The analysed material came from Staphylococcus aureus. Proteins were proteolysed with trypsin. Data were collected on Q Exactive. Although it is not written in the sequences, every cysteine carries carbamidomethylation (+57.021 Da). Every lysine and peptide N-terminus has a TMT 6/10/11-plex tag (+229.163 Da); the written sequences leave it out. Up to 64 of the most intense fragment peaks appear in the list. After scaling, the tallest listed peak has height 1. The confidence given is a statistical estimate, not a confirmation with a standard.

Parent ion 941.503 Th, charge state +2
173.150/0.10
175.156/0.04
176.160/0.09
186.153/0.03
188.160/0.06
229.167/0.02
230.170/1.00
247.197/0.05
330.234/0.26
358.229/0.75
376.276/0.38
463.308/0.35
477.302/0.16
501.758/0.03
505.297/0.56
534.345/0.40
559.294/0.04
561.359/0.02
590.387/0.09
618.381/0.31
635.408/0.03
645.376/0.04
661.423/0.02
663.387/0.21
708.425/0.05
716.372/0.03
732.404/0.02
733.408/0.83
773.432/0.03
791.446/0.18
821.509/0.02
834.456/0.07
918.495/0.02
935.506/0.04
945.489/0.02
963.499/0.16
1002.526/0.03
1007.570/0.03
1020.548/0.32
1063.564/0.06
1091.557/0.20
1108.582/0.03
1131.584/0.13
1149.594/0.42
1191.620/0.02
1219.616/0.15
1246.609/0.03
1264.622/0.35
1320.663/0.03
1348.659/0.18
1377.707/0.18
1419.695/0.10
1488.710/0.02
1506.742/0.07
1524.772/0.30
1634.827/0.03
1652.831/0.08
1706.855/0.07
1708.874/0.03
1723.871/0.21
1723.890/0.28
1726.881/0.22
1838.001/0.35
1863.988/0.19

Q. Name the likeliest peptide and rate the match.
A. QFIDETGAQEASK
Confidence: secure, 99%
Other possibilities: none close

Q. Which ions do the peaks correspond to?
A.
230.170	whole tag
733.408	b4
358.229	b1
505.297	b2
1149.594	y9
534.345	y3
376.276	y1
1264.622	y10
463.308	y2
1020.548	y8
618.381	b3
1524.772	y12
330.234	a1
663.387	y4
1091.557	b8
1348.659	b10
1377.707	y11
791.446	y5
963.499	b6
477.302	a2
1219.616	b9
1131.584	y9-H2O
1419.695	b11
590.387	a3
1063.564	a8
935.506	a6
645.376	y4-H2O
773.432	y5-H2O
1320.663	a10
1246.609	y10-H2O
945.489	b6-H2O
1191.620	a9
1488.710	b12-H2O

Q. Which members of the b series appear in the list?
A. b1, b2, b3, b4, b6, b8, b9, b10 and b11.

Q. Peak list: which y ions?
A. y1, y2, y3, y4, y5, y8, y9, y10, y11 and y12.